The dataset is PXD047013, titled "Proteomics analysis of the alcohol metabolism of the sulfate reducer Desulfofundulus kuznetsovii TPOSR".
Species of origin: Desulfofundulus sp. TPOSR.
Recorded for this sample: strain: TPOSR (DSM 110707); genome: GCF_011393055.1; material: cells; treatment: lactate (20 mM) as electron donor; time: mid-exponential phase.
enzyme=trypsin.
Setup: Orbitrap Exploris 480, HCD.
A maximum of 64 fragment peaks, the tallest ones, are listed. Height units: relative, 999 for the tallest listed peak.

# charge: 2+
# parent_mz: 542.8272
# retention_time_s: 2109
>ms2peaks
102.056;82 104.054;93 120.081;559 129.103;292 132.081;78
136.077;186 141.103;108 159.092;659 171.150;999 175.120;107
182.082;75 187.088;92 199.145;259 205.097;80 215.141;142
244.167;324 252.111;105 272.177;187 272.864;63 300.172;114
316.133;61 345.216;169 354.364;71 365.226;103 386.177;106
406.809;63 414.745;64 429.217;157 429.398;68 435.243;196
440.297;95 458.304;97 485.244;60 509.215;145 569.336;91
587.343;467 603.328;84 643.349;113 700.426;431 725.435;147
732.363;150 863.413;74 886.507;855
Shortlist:
* VVWLELTPK: 99%
Monoisotopic mass: 1083.6328 Da
Mass error: +6.5 ppm
Explained intensity: 65%
Bonds covered: 6 of 8
Observed mass: 1083.640 Da
Ion assignments: {"immonium E": 102.056, "y1-H2O": 129.103, "immonium W": 159.092, "a2": 171.150, "b2": 199.145, "int LT": 215.141, "y2": 244.167, "int WL-CO": 272.177, "int WL": 300.172, "y3": 345.216, "int WLE": 429.217, "y7-NH3++": 435.243, "y4": 458.304, "y5-H2O": 569.336, "y5": 587.343, "y6": 700.426, "y7": 886.507}